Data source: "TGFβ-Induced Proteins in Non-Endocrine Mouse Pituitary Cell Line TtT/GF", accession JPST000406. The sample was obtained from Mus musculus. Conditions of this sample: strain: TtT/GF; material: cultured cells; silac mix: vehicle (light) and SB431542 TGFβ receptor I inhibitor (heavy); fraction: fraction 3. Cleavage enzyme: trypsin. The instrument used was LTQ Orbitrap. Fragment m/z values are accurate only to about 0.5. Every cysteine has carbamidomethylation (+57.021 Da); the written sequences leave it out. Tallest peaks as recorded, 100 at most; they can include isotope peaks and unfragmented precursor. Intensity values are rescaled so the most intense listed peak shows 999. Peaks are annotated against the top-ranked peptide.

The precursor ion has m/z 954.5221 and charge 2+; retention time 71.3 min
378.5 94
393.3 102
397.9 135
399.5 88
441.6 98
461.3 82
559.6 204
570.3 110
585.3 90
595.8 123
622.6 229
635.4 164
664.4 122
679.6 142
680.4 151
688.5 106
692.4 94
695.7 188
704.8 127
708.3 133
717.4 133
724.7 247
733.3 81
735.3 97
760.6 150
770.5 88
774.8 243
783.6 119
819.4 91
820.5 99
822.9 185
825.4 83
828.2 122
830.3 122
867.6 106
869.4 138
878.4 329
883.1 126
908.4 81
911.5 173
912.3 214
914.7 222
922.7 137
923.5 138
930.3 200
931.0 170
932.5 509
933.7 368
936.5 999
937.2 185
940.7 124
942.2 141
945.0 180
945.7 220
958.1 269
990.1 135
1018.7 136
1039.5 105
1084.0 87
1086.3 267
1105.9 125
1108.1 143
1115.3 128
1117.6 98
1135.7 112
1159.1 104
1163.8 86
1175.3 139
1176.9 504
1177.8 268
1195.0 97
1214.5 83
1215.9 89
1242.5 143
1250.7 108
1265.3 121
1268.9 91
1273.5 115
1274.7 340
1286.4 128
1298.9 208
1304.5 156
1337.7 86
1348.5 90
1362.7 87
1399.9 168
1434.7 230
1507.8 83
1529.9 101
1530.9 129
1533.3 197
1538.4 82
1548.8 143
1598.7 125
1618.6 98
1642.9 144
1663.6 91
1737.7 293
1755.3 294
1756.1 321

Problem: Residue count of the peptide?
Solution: Residues: 18.

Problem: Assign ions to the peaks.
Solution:
ion	m/z
y_5	622.6
y_13	1434.7
b_15	1529.9
b_16 +L	1642.9
b_17 +I	1756.1
y_8-H2O	932.5
b_6-H2O	585.3
b_8-H2O	770.5
precursor-H2O(2+)	945.7
y_8-H2O+i	933.7

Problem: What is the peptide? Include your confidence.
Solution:
* STSVVEQGGIQTVDQLIK(+6.02) (almost certain)